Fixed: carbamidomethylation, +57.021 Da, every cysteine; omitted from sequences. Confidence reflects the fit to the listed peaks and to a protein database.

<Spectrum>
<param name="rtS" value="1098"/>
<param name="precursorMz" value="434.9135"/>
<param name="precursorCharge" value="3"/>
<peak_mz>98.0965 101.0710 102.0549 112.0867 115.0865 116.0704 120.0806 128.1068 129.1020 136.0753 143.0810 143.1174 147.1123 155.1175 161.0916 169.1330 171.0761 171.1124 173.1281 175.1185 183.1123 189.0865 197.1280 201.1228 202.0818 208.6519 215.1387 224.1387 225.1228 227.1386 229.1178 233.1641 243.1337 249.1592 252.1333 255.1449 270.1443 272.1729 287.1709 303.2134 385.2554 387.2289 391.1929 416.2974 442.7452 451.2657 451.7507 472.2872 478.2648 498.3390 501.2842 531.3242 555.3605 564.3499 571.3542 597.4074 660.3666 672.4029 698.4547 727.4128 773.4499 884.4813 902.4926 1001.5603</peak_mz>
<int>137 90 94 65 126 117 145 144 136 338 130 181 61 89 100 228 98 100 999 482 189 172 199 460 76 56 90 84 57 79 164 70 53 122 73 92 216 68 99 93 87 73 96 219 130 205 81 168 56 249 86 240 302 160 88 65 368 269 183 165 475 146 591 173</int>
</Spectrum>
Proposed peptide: ISTVELEDLKR
Reliability: 0.99
Chemical formula: C56H99N15O20 | Explained intensity: 52% | Bonds covered: 9 of 10 | Source protein: Asporin (Aspn, Q99MQ4) | Residues: 246-256 | Measured neutral mass: 1301.719 Da
Fragment ions: immonium E at 102.0549 | immonium R-NH3 at 112.0867 | int(ST-CO) at 161.0916 | int(ST-H2O) at 171.0761 | a2 at 173.1281 | y1 at 175.1185 | b2-H2O at 183.1123 | int(ST) at 189.0865 | b2 at 201.1228 | y3^2+ at 208.6519 | int(EL-CO) at 215.1387 | int(EL-H2O) at 225.1228 | int(VE) at 229.1178 | int(EL) at 243.1337 | y2 at 303.2134 | y6^2+ at 387.2289 | y3 at 416.2974 | y7-H2O^2+ at 442.7452 | y7^2+ at 451.7507 | y8^2+ at 501.2842 | y4 at 531.3242 | y5 at 660.3666 | y6 at 773.4499 | y7-H2O at 884.4813 | y7 at 902.4926 | y8 at 1001.5603

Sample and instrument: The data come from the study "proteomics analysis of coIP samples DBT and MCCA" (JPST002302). Source species: Mus musculus. Recorded for this sample: genotype: wild type; treatment: IgG control pull-down. Enzymatic digestion was performed using trypsin. Instrument = Q Exactive; fragmentation = HCD.